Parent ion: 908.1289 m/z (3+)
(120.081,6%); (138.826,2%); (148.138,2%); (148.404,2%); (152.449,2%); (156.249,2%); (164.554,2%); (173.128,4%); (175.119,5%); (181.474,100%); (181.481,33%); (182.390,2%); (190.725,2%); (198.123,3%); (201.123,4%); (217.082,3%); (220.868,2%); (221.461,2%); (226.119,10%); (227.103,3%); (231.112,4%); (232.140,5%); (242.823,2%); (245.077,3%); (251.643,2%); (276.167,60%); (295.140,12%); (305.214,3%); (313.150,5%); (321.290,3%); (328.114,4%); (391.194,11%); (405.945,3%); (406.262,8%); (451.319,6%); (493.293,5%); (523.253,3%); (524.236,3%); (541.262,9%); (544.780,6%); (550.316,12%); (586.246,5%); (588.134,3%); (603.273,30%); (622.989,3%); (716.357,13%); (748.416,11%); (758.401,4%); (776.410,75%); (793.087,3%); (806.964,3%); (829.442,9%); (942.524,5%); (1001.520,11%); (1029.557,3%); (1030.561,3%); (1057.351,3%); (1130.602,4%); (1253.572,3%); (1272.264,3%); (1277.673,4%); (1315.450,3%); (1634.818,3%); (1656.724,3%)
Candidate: [TMTpro]-TSGPEPQSLDEFTSLLIPDDTR
Assignment confidence: 99%
PTMs: a TMTpro tag on the N-terminus; Elemental formula: C112[13C]7H189N27[15N]2O43; Calculated mass: 2721.3670 Da; Precursor mass error: -0.8 ppm; Matched intensity: 61%; Cleavages seen: 16 of 21; Order not fixed by the main ion series: P4-E5, P6-Q7, L9-E11, P18-D19
Assigned peaks:
ion	m/z
y1	175.119
y2	276.167
y3	391.194
y5	603.273
y6	716.357
y7	829.442
y8	942.524
y9	1029.557
y10	1130.602
y11	1277.673
y14	1634.818
b1	406.262
b2	493.293
b3	550.316
b5	776.410
b7	1001.520
y5-NH3	586.246
b5-H2O	758.401
a5	748.416
int(SL-CO)	173.128
int(PQ-CO)	198.123
int(SL)	201.123
int(DT)	217.082
int(PQ)	226.119
int(PE)	227.103
int(DE)	245.077
int(PQS-H2O)	295.140
int(PQS)	313.150
int(PDD)	328.114
int(PQSLD)	541.262
immonium F	120.081
intact tag	305.214
y9 M+1	1030.561

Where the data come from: Organisms in this study: Homo sapiens and Mus musculus. Experimental condition: run type: fraction series; material: hippocampus; tmt channels: wild type and Crbn knockout mice (4 each); fraction: 4. The enzyme used for digestion was trypsin. Note that the data were acquired on Orbitrap Eclipse with HCD fragmentation.